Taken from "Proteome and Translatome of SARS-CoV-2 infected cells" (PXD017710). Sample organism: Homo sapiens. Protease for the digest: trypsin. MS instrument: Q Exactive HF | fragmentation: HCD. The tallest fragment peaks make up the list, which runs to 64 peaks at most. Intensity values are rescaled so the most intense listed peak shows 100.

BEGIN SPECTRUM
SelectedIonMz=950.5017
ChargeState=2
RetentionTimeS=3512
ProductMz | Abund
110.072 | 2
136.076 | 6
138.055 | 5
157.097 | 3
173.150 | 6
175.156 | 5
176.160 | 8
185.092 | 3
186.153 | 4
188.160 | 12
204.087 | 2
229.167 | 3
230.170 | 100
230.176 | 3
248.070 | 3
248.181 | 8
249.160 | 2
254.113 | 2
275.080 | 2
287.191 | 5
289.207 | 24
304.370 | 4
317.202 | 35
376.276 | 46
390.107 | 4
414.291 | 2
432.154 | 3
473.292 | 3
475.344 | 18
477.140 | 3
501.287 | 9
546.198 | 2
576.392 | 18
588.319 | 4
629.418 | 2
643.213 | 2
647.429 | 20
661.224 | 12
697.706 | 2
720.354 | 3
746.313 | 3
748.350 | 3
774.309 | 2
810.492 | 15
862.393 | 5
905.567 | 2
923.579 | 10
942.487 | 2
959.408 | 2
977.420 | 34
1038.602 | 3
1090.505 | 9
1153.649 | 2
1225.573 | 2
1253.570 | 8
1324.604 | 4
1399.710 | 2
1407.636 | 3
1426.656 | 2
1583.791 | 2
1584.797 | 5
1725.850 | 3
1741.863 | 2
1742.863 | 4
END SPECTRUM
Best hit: [TMT6plex]-SPSSC[Carbamidomethyl]NDLYATVK[TMT6plex] (confident)
Modifications: a TMT 6/10/11-plex tag on the N-terminus, carbamidomethylation on C5 and a TMT 6/10/11-plex tag on K13
Calculated mass: 1898.9814 Da
Explained intensity: 81%
Bond coverage: 11 of 12
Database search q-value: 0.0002
Organism: Homo sapiens
Measured neutral mass: 1898.989 Da
Order not fixed by the main ion series: P2-S3
Fragment ions:
136.08	imm. Y
157.10	int PS-CO
185.09	int PS
230.17	whole tag
248.07	int SC[Carbamidomethyl]
275.08	int C[Carbamidomethyl]N
289.21	a1
317.20	b1
376.28	y1
390.11	int C[Carbamidomethyl]ND
432.15	int PSSC[Carbamidomethyl]
473.29	a3
475.34	y2
477.14	int SC[Carbamidomethyl]ND
501.29	b3
546.20	int PSSC[Carbamidomethyl]N
576.39	y3
588.32	b4
629.42	y4-H2O
647.43	y4
661.22	int PSSC[Carbamidomethyl]ND
720.35	a5
748.35	b5
810.49	y5
862.39	b6
905.57	y6-H2O
923.58	y6
959.41	b7-H2O
977.42	b7
1038.60	y7
1090.51	b8
1225.57	a9
1253.57	b9
1324.60	b10
1399.71	y10
1407.64	b11-H2O
1583.79	y12